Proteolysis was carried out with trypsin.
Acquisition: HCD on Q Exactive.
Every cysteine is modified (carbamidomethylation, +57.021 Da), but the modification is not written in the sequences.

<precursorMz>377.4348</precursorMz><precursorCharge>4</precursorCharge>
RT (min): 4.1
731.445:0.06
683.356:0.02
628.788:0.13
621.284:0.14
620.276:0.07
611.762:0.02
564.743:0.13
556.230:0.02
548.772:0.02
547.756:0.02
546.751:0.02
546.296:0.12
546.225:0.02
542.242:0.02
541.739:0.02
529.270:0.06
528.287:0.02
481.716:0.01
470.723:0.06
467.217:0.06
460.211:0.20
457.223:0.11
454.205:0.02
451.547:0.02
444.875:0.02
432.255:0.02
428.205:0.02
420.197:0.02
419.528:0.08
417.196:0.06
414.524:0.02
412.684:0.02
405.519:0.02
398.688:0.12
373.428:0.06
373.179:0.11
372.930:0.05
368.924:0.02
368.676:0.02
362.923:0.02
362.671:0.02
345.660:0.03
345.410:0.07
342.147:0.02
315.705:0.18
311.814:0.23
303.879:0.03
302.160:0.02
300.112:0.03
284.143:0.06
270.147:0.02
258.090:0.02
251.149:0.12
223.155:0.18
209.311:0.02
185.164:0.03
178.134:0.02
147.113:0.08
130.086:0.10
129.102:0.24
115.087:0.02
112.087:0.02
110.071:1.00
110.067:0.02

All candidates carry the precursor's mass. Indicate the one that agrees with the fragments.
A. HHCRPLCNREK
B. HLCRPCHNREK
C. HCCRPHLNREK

B
Tally of matched b and y ions: 5 for A, 13 for B and 5 for C.

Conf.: secure, 99%
Interpreted peaks: 110.071 -> imm H; 112.087 -> imm R-NH3; 129.102 -> y1-H2O; 130.086 -> y1-NH3; 147.113 -> y1; 223.155 -> a2; 251.149 -> b2; 258.090 -> PC internal; 284.143 -> b4^2; 372.930 -> precursor-H2O^4; 373.179 -> precursor-NH3^4; 373.428 -> precursor-NH3^4 M+1; 412.684 -> b6^2; 419.528 -> y9^3; 432.255 -> y3; 454.205 -> b10^3; 457.223 -> y10^3; 470.723 -> y7^2; 528.287 -> y4-H2O; 529.270 -> y4-NH3; 546.296 -> y4; 548.772 -> y8^2; 620.276 -> y9-NH3^2; 628.788 -> y9^2; 683.356 -> y5